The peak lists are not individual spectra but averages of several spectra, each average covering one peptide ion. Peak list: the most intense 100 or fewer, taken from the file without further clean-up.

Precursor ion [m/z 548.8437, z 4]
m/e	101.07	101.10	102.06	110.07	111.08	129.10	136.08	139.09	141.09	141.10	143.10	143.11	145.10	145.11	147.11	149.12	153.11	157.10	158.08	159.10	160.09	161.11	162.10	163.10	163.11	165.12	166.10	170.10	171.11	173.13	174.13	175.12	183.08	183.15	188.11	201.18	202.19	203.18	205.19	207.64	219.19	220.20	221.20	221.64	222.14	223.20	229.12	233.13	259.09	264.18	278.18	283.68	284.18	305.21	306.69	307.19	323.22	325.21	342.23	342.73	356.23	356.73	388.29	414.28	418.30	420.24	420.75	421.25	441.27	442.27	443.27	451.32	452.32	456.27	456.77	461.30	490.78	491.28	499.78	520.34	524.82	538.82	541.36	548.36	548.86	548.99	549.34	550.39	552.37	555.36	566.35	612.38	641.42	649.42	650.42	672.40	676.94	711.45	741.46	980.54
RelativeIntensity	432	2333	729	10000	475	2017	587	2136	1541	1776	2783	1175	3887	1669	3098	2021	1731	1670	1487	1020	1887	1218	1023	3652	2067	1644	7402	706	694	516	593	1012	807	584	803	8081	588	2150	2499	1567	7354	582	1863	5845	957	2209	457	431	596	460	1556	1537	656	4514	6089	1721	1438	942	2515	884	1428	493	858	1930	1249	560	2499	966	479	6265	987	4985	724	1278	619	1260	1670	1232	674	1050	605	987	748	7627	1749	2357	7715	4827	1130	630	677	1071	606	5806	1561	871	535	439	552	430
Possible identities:
1. [iTRAQ8plex]-HLGVEASLK[iTRAQ8plex]PTK[iTRAQ8plex] [99%]
PTMs: an iTRAQ 8-plex tag on the N-terminus, an iTRAQ 8-plex tag on K9 and an iTRAQ 8-plex tag on K12; Monoisotopic mass: 2191.3457 Da; Share of listed intensity explained: 37%; Protein match: L-cystine-binding protein TcyJ (tcyJ, P0AEM9); Protein positions: 77-88; Species: Escherichia coli; Residues the ladder does not order: none
Peak annotations: {"451.32": "y1", "552.37": "y2", "649.42": "y3", "325.21": "y3^2", "541.36": "y4^2", "641.42": "y6^2", "676.94": "y7^2", "741.46": "y8^2", "442.27": "b1", "221.64": "b1^2", "555.36": "b2", "278.18": "b2^2", "612.38": "b3", "306.69": "b3^2", "711.45": "b4", "356.23": "b4^2", "420.75": "b5^2", "456.27": "b6^2", "499.78": "b7^2", "980.54": "b7-18", "490.78": "b7-18^2", "414.28": "a1", "102.06": "Imm-E", "110.07": "Imm-H", "305.21": "cleaved tag", "111.08": "Imm-H+i", "222.14": "b1^2+i", "307.19": "b3^2+i", "356.73": "b4^2+i", "421.25": "b5^2+i", "443.27": "b1+i", "452.32": "y1+i", "456.77": "b6^2+i", "491.28": "b7-18^2+i", "650.42": "y3+i"}

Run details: The sample material stems from Escherichia coli. Fragmented by HCD.